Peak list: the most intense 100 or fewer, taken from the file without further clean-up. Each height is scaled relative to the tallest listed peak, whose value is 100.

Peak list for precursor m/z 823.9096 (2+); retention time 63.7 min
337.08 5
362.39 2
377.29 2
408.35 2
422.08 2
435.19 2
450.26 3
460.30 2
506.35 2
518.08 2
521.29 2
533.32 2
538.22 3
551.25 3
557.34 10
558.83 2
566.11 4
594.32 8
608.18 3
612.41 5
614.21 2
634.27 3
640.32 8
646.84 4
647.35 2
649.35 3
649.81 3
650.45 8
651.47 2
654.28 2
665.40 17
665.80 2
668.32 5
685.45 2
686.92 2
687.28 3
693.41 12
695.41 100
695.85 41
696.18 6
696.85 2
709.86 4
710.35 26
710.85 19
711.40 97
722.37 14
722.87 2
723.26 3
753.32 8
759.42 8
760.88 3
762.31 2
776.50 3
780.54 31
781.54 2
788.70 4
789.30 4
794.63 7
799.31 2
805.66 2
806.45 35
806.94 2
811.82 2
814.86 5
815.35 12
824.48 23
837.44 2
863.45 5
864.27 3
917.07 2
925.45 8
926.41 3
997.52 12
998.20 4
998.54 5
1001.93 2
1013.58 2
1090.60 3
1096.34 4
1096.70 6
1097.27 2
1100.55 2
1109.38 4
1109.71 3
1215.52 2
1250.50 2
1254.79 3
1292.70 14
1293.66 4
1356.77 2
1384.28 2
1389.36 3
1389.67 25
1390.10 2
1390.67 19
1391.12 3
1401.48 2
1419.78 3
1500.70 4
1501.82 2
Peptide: [Acetyl]-SKPPVVC[Carbamidomethyl]DNGTGFVK
Assignment confidence: very strong, 99%
Modifications: acetylation on the N-terminus and carbamidomethylation on C7; Molecular formula: C72H115N19O23S; Precursor error: -5.3 ppm; Matched intensity: 27%; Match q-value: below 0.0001; Source protein: Actin-related protein 2 (AB1Y20_006427, A0AB34J371); Location: 2-16; Protein's organism: Prymnesium parvum; Residues the ladder does not order: P4-V6, N9-T11, G12-V14
Peak annotations: y_13++ at 695.41; y_13 at 1389.67; y_12 at 1292.70; y_7 at 722.37; y_9 at 997.52; b_8 at 925.45; b_6 at 650.45; y_14++ at 759.42; y_12 isotope at 1293.66; b_14 at 1500.70; y_12++ at 646.84; y_4 at 450.26; b_8 isotope at 926.41; b_14 isotope at 1501.82; y_8 at 837.44; b_6 isotope at 651.47

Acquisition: The sample material stems from Prymnesium parvum. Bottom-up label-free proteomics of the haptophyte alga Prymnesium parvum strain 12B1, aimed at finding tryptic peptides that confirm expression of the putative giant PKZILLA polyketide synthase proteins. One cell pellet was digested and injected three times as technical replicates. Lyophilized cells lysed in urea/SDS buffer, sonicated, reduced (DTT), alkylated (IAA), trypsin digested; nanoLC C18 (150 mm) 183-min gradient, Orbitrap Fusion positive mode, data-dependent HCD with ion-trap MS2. Sample details: strain: 12B1; material: lyophilized cell pellet; extract: tryptic peptides (urea/SDS lysate). Digestion was done with trypsin. Spectra were recorded on Orbitrap Fusion using CID fragmentation. MS2 resolution: low (0.5 m/z tolerance).